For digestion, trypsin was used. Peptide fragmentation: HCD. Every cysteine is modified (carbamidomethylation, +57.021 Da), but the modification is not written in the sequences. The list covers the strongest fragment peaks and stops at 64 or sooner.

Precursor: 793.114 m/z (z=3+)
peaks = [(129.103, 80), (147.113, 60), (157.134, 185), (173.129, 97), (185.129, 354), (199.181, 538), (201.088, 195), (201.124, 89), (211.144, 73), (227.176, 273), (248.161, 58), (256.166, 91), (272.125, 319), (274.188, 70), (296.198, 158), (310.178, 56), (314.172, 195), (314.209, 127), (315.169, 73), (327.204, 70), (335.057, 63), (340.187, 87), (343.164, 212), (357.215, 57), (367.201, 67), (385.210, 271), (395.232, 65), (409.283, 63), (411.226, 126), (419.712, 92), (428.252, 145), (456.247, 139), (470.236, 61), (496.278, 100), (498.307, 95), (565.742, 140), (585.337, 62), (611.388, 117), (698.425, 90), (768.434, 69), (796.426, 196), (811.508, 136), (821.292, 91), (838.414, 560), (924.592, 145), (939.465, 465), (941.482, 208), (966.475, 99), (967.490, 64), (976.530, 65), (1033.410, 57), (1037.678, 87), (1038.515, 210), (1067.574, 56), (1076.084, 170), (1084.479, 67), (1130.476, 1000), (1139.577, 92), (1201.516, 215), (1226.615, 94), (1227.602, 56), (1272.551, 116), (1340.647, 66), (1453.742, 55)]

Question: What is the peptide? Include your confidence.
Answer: IISIGGAKAIINSTVTPNMTFTK, confident

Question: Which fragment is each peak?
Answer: y_1-H2O at 129.10, y_1 at 147.11, a_2 at 199.18, b_2 at 227.18, y_2 at 248.16, b_3-H2O at 296.20, b_3 at 314.21, int(INS) at 315.17, y_3 at 395.23, b_4-H2O at 409.28, y_7++ at 419.71, int(IINS) at 428.25, y_8++ at 470.24, y_4 at 496.28, b_9 at 811.51, y_7 at 838.41, b_10 at 924.59, y_8 at 939.47, b_11 at 1037.68, y_21-NH3++ at 1067.57, y_21++ at 1076.08, y_10 at 1139.58, y_11 at 1226.62, y_12 at 1340.65, y_13 at 1453.74

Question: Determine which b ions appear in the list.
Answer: b2, b3, b9, b10 and b11.

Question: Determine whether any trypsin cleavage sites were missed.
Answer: No cut occurred after K8, so the count is 1.

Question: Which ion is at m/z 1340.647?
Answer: The peak at m/z 1340.647 comes from y_12, that is, the last 12 residues (NSTVTPNMTFTK), charge 1+.